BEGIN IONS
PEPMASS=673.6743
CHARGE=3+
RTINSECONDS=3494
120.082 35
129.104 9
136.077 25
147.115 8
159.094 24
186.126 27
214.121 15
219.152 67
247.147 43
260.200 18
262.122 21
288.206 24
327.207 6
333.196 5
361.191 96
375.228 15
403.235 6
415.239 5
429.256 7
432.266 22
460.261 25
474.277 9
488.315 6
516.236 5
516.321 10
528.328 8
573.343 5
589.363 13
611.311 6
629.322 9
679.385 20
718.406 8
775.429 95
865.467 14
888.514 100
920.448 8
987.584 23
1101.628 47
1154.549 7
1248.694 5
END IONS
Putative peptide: KFGLTEEDYAWYLDLR, 90%
Mods: none; Mass error: +11.1 ppm; Matched intensity: 20%; Bond coverage: 7 of 15; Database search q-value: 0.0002; From protein: Asparagine--tRNA ligase (asnS, A0AAW9KA48); Location: 375-390; Observed mass: 2018.001 Da; Order not fixed by the main ion series: K1-G3, L4-D8, Y9-A10, L15-R16
Peak assignments:
y2 +LR 288.206
y3 +D 403.235
y4 +L 516.321
y5 +Y 679.385
y6 +W 865.467
b3 +KFG 333.196
b8 920.448
b10 +YA 1154.549
b4-NH3 429.256
immonium F 120.082
immonium Y 136.077
immonium W 159.094
Further peaks fit a co-eluting peptide: VFNVLGETIDLK, charge 2, m/z 674.39; its peaks: y1 147.115, b2 247.147, y2 260.200, b3 361.191, y3 375.228, b4 460.261, y4 488.315, b5 573.343, y5 589.363, y6 718.406, y7 775.429, y8 888.514, y9 987.584, y10 1101.628, y11 1248.694

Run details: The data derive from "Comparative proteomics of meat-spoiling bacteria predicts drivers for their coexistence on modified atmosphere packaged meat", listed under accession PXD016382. Sample details: material: bacterial cells; medium: meat simulation medium; time: exponential growth phase. Enzymatic digestion was performed using trypsin. Mass spectrometer: Q Exactive HF-X. Fragmentation method: HCD.